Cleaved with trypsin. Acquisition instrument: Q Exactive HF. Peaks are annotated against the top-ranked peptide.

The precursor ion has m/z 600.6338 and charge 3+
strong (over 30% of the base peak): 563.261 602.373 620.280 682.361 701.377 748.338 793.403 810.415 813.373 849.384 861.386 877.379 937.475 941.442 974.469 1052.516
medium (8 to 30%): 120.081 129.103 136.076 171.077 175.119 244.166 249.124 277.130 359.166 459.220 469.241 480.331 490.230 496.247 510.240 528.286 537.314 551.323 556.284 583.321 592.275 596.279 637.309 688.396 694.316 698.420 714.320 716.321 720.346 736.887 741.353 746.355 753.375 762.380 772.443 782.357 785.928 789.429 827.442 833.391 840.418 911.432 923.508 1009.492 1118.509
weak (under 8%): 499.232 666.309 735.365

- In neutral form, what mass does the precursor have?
  With 1.00728 as the proton mass, (m/z − 1.00728) × 3 = 1798.880 Da.

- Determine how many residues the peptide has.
  15 residues in total.

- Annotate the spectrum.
  y4 (551.32), y5 (682.36), y6 (810.42), y7 (923.51), b3 (359.17), b5 (563.26), b6 (620.28), b7 (748.34), b8 (877.38), b10 (1118.51), y1-H2O (129.10), y6-NH3 (793.40), y14-H2O++ (813.37), a7 (720.35), a8 (849.38), imm F (120.08), imm Y (136.08)

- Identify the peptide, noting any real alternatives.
  RSDFGGQELQMYLQK
Conf.: high, 99%

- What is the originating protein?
  Actin like protein ALP1 (BN1205_070570, B6KS69, Toxoplasma gondii), residues 202 to 216.